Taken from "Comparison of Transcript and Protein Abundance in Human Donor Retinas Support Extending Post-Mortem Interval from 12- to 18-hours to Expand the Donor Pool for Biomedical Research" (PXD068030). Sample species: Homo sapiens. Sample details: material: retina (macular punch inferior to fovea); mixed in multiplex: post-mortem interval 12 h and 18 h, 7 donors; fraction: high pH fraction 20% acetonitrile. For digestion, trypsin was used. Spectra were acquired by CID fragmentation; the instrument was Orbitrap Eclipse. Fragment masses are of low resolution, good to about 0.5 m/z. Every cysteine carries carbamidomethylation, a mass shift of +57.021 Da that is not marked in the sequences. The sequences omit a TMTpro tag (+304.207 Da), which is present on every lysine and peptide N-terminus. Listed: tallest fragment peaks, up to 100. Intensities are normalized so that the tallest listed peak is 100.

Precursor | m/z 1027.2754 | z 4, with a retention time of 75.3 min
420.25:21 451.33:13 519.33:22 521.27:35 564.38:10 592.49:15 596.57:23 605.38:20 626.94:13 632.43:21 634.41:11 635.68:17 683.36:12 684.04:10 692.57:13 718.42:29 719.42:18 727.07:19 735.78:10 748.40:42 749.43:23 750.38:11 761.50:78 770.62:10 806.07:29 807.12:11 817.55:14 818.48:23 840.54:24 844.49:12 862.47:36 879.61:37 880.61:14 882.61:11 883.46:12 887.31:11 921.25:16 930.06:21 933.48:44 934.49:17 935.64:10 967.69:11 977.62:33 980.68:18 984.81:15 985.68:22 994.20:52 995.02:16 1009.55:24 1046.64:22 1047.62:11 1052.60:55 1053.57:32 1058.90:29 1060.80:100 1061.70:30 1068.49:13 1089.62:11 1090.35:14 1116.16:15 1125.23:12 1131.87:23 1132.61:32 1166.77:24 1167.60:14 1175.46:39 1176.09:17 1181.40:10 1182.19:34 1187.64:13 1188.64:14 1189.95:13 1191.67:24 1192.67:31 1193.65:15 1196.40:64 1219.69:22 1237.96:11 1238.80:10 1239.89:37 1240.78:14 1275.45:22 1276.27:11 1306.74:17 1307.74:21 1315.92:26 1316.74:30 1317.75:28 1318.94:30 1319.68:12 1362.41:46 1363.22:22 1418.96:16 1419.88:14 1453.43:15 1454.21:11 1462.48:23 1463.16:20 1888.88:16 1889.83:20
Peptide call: TDPSLDLHSLSSAETQPAQEELREDPDFEIK (0.99)
Species: Homo sapiens
Neutral mass: 4105.072 Da
Fragment assignments: y1 (451.33); b2 (521.27); y2 (564.38); b8 2+ (592.49); b10 2+ (692.57); y9 2+ or b11-H2O 2+ (727.07); b5 (818.48); y4 (840.54); b14 2+ or y20 3+ (879.61); b15 2+ (930.06); b6 (933.48); b6 iso1 (934.49); b16 2+ (994.20); b7 (1046.64); b7 iso1 (1047.62); y6 (1052.60); y6 iso1 (1053.57); y15 2+ (1060.80); y17 2+ (1175.46); y29 3+ (1196.40); y18 2+ (1239.89); y19 2+ (1275.45); y20 2+ (1318.94); y21 2+ (1362.41); y22 2+ (1418.96); y23 2+ (1462.48)